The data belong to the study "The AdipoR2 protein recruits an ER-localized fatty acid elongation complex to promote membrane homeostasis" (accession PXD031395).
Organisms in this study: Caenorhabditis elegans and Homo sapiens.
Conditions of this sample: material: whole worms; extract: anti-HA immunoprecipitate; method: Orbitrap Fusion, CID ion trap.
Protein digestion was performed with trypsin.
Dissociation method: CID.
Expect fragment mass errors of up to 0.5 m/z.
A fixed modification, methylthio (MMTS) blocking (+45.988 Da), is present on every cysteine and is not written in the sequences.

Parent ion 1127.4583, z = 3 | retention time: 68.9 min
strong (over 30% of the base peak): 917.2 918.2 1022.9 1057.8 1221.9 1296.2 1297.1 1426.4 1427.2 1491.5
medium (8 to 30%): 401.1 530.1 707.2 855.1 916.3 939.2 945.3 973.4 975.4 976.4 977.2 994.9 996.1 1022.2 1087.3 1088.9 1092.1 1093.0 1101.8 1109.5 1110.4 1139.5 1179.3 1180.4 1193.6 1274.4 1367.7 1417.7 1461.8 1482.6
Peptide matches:
#1 LDTEAPYCGPSSYNQGQESGAGCGPGDVFPER [90%]
Modified residues: only the fixed ones; Molecular formula: C140H206N38O52S4; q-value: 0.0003; From protein: Keratinocyte proline-rich protein (KPRP, Q5T749); Protein positions: 523-554; Organism: Homo sapiens; Precursor neutral mass: 3379.353 Da; Residues the ladder does not order: L1-E4, P6-Y7, G9-S12, N14-Q15, G16-A21, G22-C23, P25-D27, V28-F29, P30-R32
Matched peaks: y27^2+ = 1426.4, y24^2+ = 1221.9, y25^2+ = 1296.2, y20^2+ = 1057.8, y8 = 916.3, y3 = 401.1, y19^2+ = 976.4, b21^2+ = 1101.8, y11 = 1179.3, b8 = 939.2, y28^2+ = 1461.8, y9 = 973.4, y17^2+ = 855.1, b27^2+ = 1367.7, b5 = 530.1